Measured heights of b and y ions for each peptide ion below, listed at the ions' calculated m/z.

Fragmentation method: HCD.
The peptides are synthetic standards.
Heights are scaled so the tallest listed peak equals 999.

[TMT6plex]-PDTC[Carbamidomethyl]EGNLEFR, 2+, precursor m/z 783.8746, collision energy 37
{175.119, 539} (y1)
{322.187, 999} (y2)
{442.250, 639} (b2)
{451.230, 60} (y3)
{543.298, 110} (b3)
{564.314, 50} (y4)
{678.357, 30} (y5)
{703.328, 110} (b4)
{735.378, 230} (y6)
{832.371, 120} (b5)
{864.421, 40} (y7)
{889.392, 100} (b6)
{1003.435, 270} (b7)
{1024.452, 50} (y8)
{1116.519, 70} (b8)
{1125.499, 290} (y9)
{1240.526, 40} (y10)
{1245.562, 90} (b9)
{1392.630, 50} (b10)

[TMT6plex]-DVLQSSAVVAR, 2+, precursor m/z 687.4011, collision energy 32
{175.119, 350} (y1)
{246.156, 40} (y2)
{345.197, 420} (b1)
{444.266, 320} (b2)
{557.350, 280} (b3)
{602.362, 60} (y6)
{685.408, 280} (b4)
{689.394, 270} (y7)
{772.440, 100} (b5)
{817.453, 380} (y8)
{859.472, 130} (b6)
{930.509, 999} (b7)
{1029.578, 969} (b8)
{1128.646, 210} (b9)
{1199.683, 220} (b10)

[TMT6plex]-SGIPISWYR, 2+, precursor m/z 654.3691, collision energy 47
{175.119, 450} (y1)
{317.202, 210} (b1)
{338.182, 100} (y2)
{374.224, 759} (b2)
{487.308, 999} (b3)
{524.262, 50} (y3)
{584.361, 60} (b4)
{611.294, 50} (y4)
{697.445, 90} (b5)
{724.378, 20} (y5)
{784.477, 60} (b6)
{821.430, 80} (y6)
{991.536, 20} (y8)

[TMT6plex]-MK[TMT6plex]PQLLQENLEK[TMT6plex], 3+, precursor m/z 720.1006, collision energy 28
{309.705, 10} (y3++)
{359.738, 290} (b2++)
{361.211, 80} (b1)
{366.726, 10} (y4++)
{376.276, 410} (y1)
{408.264, 20} (b3++)
{472.294, 300} (b4++)
{495.277, 50} (y6++)
{505.318, 559} (y2)
{528.836, 759} (b5++)
{551.819, 20} (y7++)
{585.378, 999} (b6++)
{618.402, 220} (y3)
{649.407, 839} (b7++)
{713.928, 659} (b8++)
{718.469, 100} (b2)
{732.445, 350} (y4)
{770.950, 400} (b9++)
{827.492, 190} (b10++)
{861.488, 250} (y5)
{892.013, 100} (b11++)
{943.580, 30} (b4)
{989.547, 150} (y6)
{1056.664, 40} (b5)
{1102.631, 70} (y7)
{1169.748, 40} (b6)
{1215.715, 20} (y8)
{1297.807, 10} (b7)
{1440.826, 20} (y10)

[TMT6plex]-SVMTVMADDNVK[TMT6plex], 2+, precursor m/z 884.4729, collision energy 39
{317.202, 999} (b1)
{376.276, 669} (y1)
{416.271, 669} (b2)
{475.344, 110} (y2)
{547.311, 539} (b3)
{589.387, 260} (y3)
{648.359, 589} (b4)
{704.414, 110} (y4)
{747.427, 310} (b5)
{819.441, 60} (y5)
{878.468, 140} (b6)
{890.478, 120} (y6)
{949.505, 40} (b7)
{1021.519, 110} (y7)
{1064.532, 70} (b8)
{1179.559, 70} (b9)
{1221.635, 40} (y9)
{1293.602, 50} (b10)

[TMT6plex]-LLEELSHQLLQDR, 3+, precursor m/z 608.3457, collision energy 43
{175.119, 500} (y1)
{290.146, 60} (y2)
{343.254, 360} (b1)
{418.204, 90} (y3)
{455.249, 90} (y7++)
{456.338, 340} (b2)
{526.303, 50} (b7++)
{531.289, 330} (y4)
{585.381, 609} (b3)
{590.332, 120} (b8++)
{644.373, 500} (y5)
{714.424, 999} (b4)
{772.431, 500} (y6)
{827.508, 380} (b5)
{909.490, 130} (y7)
{914.540, 350} (b6)
{996.522, 120} (y8)
{1109.606, 30} (y9)
{1367.691, 20} (y11)

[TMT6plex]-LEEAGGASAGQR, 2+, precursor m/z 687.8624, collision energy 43
{175.119, 999} (y1)
{303.178, 70} (y2)
{343.254, 599} (b1)
{360.199, 120} (y3)
{431.236, 130} (y4)
{472.297, 549} (b2)
{518.268, 110} (y5)
{589.305, 60} (y6)
{601.339, 509} (b3)
{646.327, 90} (y7)
{672.377, 260} (b4)
{703.348, 240} (y8)
{729.398, 220} (b5)
{774.385, 460} (y9)
{786.419, 509} (b6)
{857.457, 330} (b7)
{903.428, 280} (y10)
{944.489, 220} (b8)
{1015.526, 90} (b9)
{1032.470, 290} (y11)
{1072.547, 80} (b10)

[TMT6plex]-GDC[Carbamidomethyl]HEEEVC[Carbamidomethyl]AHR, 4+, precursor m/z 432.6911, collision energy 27
{156.593, 60} (y2++)
{175.119, 130} (y1)
{192.111, 20} (y3++)
{272.126, 130} (y4++)
{312.178, 200} (y2)
{321.661, 90} (y5++)
{350.158, 110} (b4++)
{383.215, 450} (y3)
{389.505, 60} (y9+++)
{402.219, 440} (b2)
{414.679, 140} (b5++)
{442.849, 350} (y10+++)
{450.703, 60} (y7++)
{479.200, 310} (b6++)
{515.225, 80} (y8++)
{543.246, 410} (y4)
{543.722, 999} (b7++)
{562.249, 90} (b3)
{583.754, 30} (y9++)
{593.256, 300} (b8++)
{642.314, 30} (y5)
{673.271, 50} (b9++)
{771.357, 30} (y6)